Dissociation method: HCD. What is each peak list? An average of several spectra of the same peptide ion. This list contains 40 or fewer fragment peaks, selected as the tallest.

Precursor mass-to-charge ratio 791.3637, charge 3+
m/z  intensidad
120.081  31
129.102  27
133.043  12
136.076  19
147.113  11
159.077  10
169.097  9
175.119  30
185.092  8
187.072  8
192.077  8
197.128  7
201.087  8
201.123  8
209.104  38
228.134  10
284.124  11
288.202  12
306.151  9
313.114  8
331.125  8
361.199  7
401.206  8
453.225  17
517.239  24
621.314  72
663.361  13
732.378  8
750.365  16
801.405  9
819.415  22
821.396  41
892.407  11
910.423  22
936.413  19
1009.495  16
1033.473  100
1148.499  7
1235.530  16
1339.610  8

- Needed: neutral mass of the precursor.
  2371.069 Da, i.e. (m/z − 1.00728) × 3.

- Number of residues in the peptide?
  Number of residues: 20.

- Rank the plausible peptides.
  1) AHPFPLSC[Carbamidomethyl]VQSDPDAEPYWR [firm]

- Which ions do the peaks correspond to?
  120.081 imm(F)
133.043 imm(C(cam))
136.076 imm(Y)
159.077 int. DA-CO
175.119 y1
187.072 int. DA
201.087 int. AE
201.123 int. LS
209.104 b2
228.134 int. VQ
284.124 int. PDA
313.114 int. QSD-H2O
331.125 int. QSD
361.199 y2
453.225 b4
517.239 y8^2
621.314 y4
663.361 b6
732.378 b7-H2O
821.396 y6
892.407 b8-H2O
910.423 b8
936.413 y7
1009.495 b9
1033.473 y8
1148.499 y9
1235.530 y10
1339.610 b12

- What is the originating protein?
  Glucose-1-phosphate adenylyltransferase (glgC, P0A6V1), residues 256 to 275.